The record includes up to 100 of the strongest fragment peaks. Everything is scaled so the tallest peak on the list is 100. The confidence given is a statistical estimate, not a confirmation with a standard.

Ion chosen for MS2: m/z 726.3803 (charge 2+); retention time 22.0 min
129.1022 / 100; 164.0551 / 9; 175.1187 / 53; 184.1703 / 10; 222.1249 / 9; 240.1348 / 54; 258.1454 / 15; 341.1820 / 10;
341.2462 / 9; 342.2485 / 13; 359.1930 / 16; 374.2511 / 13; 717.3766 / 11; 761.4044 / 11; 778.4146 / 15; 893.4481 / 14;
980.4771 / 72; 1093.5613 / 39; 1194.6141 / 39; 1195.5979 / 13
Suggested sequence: EKTLSDQFEAKR
Confidence: almost certain
Next best: none
Backbone bonds with an ion: 7 of 11
Measured neutral mass: 1450.746 Da
Residues whose order the peaks leave open: E1-K2, Q7-E9, A10-K11
Ion assignments:
y1	175.1187
b2-H2O	240.1348
b2	258.1454
b3-H2O	341.1820
b3	359.1930
y3	374.2511
prec-H2O++	717.3766
y6	778.4146
y7	893.4481
y8	980.4771
y9	1093.5613
y10	1194.6141

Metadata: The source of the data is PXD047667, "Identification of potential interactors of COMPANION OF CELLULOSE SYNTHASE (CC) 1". The sample is from Arabidopsis thaliana. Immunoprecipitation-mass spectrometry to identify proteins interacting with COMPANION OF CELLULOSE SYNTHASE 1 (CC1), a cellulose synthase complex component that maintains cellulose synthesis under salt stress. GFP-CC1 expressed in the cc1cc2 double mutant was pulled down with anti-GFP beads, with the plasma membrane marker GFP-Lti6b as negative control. Sample details: material: seedlings; time: 10 days growth; medium: liquid half-strength Murashige and Skoog with 1% sucrose; extract: microsomal fraction, anti-GFP immunoprecipitation. Protease for the digest: trypsin. Instrument and fragmentation method: Q Exactive HF, HCD.